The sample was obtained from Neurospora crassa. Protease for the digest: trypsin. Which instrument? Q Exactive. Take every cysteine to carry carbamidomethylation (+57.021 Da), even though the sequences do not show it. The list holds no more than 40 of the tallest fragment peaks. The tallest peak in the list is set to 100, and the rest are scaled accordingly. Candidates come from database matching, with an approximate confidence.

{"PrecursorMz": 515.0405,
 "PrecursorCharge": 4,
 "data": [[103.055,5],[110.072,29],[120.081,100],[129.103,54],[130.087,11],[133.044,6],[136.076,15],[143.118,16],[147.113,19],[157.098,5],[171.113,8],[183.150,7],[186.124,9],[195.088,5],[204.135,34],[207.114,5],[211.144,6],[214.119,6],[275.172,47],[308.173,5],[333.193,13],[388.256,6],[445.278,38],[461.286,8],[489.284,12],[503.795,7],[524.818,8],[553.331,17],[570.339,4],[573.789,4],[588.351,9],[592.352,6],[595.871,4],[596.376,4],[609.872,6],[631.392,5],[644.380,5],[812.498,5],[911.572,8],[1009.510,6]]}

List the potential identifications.
VGGFKVPILHGLCSFGIAGK, 0.99

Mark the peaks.
110.072 → imm. H
120.081 → imm. F
129.103 → a2
130.087 → y1-NH3
133.044 → imm. C(cam)
143.118 → internal GL-CO
147.113 → y1
157.098 → b2
171.113 → internal GL
183.150 → internal PI-CO
186.124 → a3
195.088 → internal HG
204.135 → y2
211.144 → internal PI
214.119 → b3
275.172 → y3
308.173 → internal LHG
333.193 → internal GFK
388.256 → y4
445.278 → y5
461.286 → a5
489.284 → b5
524.818 → b10^2
553.331 → b11^2
570.339 → b6-H2O
573.789 → y11^2
588.351 → b6
592.352 → y6
609.872 → b12^2
631.392 → internal PILHGL
911.572 → b9
1009.510 → y10